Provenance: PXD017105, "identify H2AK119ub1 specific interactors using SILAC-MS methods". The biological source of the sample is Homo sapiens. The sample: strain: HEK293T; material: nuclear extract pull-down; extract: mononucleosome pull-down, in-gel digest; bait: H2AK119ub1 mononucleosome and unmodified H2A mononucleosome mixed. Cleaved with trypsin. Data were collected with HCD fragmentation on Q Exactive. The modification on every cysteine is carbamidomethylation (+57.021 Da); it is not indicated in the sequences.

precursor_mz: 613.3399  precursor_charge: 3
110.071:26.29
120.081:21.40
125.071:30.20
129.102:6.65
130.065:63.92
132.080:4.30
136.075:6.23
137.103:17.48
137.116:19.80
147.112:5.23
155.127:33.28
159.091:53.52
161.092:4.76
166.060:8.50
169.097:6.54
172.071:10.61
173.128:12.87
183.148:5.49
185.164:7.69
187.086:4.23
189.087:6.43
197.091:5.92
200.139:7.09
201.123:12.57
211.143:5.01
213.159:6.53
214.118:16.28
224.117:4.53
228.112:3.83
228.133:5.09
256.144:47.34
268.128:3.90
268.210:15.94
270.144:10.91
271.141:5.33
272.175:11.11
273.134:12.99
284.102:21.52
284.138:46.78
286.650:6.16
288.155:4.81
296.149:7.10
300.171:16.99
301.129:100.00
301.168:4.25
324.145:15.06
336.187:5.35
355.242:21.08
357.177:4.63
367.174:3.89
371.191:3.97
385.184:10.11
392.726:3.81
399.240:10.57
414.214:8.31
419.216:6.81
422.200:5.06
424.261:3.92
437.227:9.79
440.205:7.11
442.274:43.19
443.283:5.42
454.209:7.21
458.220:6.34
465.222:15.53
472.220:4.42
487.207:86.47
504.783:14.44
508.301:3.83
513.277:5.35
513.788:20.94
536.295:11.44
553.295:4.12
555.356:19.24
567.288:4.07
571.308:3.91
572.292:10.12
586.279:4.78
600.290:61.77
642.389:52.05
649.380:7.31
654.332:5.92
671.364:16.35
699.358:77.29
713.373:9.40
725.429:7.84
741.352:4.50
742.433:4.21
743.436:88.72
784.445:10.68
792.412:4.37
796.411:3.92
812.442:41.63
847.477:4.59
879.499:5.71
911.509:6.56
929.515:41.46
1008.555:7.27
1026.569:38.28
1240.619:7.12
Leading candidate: YHWLVLPWTSISSLK(+8)
Reliability: almost certain
Other candidates: none
Molecular formula: C84[13C]6H132N18[15N]2O21 | Explained intensity: 74% | Backbone bonds with an ion: 13 of 14 | Measured neutral mass: 1836.998 Da
Ions assigned: immonium H (110.07); immonium Y (136.08); y1-H2O (137.12); y1 (155.13); immonium W (159.09); TS-CO internal (161.09); SI-CO internal (173.13); LP-CO internal (183.15); LV-CO internal (185.16); TS internal (189.09); SI internal (201.12); LP internal (211.14); LV internal (213.16); PW-CO internal (256.14); y2 (268.21); SIS-H2O internal (270.14); WL-CO internal (272.18); a2 (273.13); PW internal (284.14); SIS internal (288.16); HW-CO internal (296.15); WL internal (300.17); b2 (301.13); HW internal (324.15); y3 (355.24); PWT-H2O internal (367.17); PWT internal (385.18); WLV internal (399.24); y4-H2O (424.26); HWL internal (437.23); y4 (442.27); PWTS internal (472.22); b3 (487.21); y9-H2O^2 (504.78); y9^2 (513.79); HWLV internal (536.30); y5 (555.36); a4 (572.29); b4 (600.29); y6 (642.39); a5 (671.36); b5 (699.36); y7-H2O (725.43); y7 (743.44); a6 (784.45); b6 (812.44); y8-H2O (911.51); y8 (929.52); y9-H2O (1008.56); y9 (1026.57)